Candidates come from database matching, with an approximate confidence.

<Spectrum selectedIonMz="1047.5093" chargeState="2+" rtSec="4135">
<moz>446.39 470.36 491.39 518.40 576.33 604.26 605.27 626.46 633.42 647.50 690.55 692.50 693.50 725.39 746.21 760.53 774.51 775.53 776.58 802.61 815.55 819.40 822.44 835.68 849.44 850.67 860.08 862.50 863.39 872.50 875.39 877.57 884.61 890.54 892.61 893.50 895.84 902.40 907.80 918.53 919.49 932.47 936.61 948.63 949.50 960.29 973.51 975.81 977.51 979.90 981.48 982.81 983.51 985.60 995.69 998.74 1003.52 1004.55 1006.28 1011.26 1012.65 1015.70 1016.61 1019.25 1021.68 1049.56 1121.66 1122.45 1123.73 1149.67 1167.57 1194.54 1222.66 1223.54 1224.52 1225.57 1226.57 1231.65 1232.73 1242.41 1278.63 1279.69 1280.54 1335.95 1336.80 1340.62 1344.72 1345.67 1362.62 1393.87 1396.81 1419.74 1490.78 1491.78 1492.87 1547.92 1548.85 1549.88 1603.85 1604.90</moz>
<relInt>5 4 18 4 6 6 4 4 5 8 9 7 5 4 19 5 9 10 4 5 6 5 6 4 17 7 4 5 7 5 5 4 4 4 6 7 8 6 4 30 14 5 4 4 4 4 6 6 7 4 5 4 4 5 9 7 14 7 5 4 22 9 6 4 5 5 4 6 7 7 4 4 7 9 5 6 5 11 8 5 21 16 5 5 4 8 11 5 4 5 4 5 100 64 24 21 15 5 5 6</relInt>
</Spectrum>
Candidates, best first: {"[Carbamidomethyl]-SC[Carbamidomethyl]WIPDEKEGYLLGEIK": "85%"}
Modified residues: carbamidomethylation on the N-terminus and carbamidomethylation on C2
Calculated mass: 2093.0139 Da
Observed mass: 2093.004 Da
Peak annotations: 446.39 [y4], 835.68 [y7], 892.61 [y8], 1021.68 [y9], 1149.67 [y10], 1278.63 [y11], 1393.87 [y12], 1490.78 [y13], 746.21 [y13^2], 1603.85 [y14], 895.84 [y15^2], 491.39 [b3], 604.26 [b4], 1003.52 [y9-H2O], 576.33 [a4], 1279.69 [y11+i], 1491.78 [y13+i], 1604.90 [y14+i]

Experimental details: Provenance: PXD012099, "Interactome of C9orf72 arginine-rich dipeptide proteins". The sample was sourced from Drosophila melanogaster. Proteins were digested with trypsin. The instrument was LTQ Orbitrap Velos, and the fragmentation method was CID. Low-resolution MS/MS; allow 0.5 m/z on fragment masses.